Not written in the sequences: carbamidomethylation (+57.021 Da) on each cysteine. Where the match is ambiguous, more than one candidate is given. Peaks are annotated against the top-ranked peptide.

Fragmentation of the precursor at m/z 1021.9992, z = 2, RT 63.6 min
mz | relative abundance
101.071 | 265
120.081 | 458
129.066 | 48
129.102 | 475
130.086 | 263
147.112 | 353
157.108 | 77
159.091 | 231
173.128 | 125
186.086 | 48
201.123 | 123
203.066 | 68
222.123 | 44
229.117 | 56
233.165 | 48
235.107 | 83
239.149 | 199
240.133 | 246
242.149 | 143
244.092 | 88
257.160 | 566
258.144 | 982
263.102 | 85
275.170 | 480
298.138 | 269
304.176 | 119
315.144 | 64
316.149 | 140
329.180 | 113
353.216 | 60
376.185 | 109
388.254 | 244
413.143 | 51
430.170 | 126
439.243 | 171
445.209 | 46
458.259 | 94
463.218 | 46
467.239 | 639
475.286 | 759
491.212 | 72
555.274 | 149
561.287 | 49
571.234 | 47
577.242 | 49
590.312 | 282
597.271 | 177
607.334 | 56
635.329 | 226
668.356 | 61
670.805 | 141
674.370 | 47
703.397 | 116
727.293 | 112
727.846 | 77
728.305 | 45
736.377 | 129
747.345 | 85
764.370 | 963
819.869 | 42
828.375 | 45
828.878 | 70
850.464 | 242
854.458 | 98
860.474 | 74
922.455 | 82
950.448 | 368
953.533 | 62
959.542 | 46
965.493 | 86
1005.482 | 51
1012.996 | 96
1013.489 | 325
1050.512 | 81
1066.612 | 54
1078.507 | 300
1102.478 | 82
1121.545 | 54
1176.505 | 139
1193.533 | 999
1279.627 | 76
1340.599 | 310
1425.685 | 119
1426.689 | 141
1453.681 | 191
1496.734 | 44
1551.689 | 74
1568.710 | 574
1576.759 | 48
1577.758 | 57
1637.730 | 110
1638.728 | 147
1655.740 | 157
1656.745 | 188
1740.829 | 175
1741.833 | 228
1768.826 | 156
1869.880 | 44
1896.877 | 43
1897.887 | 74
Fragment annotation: 1193.533 [b9], 258.144 [y2-17], 764.370 [b6], 475.286 [y4], 467.239 [b3], 1568.710 [b12], 257.160 [y2-18], 275.170 [y2], 129.102 [y1-18], 120.081 [imm. F], 950.448 [b7], 147.112 [y1], 1013.489 [parent-17(2+)], 1340.599 [b10], 1078.507 [b8], 590.312 [y5], 298.138 [int. PAE], 101.071 [imm. Q], 130.086 [y1-17], 388.254 [y3], 850.464 [y7], 159.091 [imm. W], 1741.833 [a14 M+1], 635.329 [b5], 1453.681 [b11], 1656.745 [b13 M+1], 597.271 [b9(2+)], 1740.829 [a14], 439.243 [a3], 1655.740 [b13], 1768.826 [b14], 1638.728 [b13-17], 242.149 [int. LQ], 670.805 [b10(2+)], 1426.689 [a11 M+1], 316.149 [int. LDS], 1176.505 [b9-17], 736.377 [a6], 430.170 [int. WQD], 173.128 [int. SL-28], 201.123 [int. SL], 304.176 [b2], 1425.685 [a11], 703.397 [y6], 329.180 [int. SLQ], 1637.730 [b13-18], 376.185 [int. DFL], 1012.996 [parent-18(2+)], 458.259 [y4-17], 244.092 [int. QD], 965.493 [y8], 747.345 [b6-17], 263.102 [int. DF], 235.107 [int. DF-28], 922.455 [a7], 1050.512 [a8], 1279.627 [y10], 1551.689 [b12-17], 1897.887 [b15 M+1], 491.212 [int. DFLD], 828.878 [b13(2+) M+1], 203.066 [int. DS], 315.144 [int. WQ], 1577.758 [y13 M+1], 607.334 [a5], 229.117 [int. LD], 577.242 [int. WQDF], 1576.759 [y13], 463.218 [int. FLDS], 828.375 [b13(2+)], 1896.877 [b15], 819.869 [b13-17(2+)]
Proposed peptide: RFYPAEWQDFLDSLQK 0.99
Mods: none; Molecular formula: C96H135N23O27; Precursor mass error: -2.9 ppm; Bonds covered: 13 of 15; Source protein: Nucleolar protein 16 (NOP16, Q9Y3C1); Organism: Homo sapiens; Residues whose order the peaks leave open: R1-F2, P4-A5

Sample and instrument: The sample originates from Homo sapiens. Conditions of this sample: strain: HEK293; material: cells; extract: total proteome; method: SILAC labelling; fraction: 05. Peptides were produced with trypsin as the protease. Spectra were acquired by HCD fragmentation.